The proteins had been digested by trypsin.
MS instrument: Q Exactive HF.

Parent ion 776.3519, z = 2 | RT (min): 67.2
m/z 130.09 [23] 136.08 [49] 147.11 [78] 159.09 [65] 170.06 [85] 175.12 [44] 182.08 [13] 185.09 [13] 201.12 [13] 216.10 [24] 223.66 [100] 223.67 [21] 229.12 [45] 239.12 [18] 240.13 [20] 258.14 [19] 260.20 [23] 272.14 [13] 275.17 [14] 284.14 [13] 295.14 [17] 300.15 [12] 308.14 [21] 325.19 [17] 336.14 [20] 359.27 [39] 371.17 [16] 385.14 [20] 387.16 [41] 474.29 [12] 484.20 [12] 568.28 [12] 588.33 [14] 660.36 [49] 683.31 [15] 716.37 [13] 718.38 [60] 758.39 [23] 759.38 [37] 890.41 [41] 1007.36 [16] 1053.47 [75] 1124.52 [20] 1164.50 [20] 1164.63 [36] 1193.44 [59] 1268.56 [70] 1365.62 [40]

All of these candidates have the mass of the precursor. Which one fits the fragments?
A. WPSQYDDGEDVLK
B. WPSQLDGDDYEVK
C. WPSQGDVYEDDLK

Answer A: WPSQYDDGEDVLK.

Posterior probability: 99%
Assignments:
- 147.11: y1
- 260.20: y2
- 359.27: y3
- 474.29: y4
- 660.36: y6
- 890.41: y8
- 1053.47: y9
- 1268.56: y11
- 1365.62: y12
- 683.31: y12(2+)
- 284.14: b2
- 371.17: b3
- 1193.44: b10
- 130.09: y1-NH3
- 1164.50: y10-NH3
- 185.09: internal PS
- 216.10: internal SQ
- 136.08: Y immonium
- 159.09: W immonium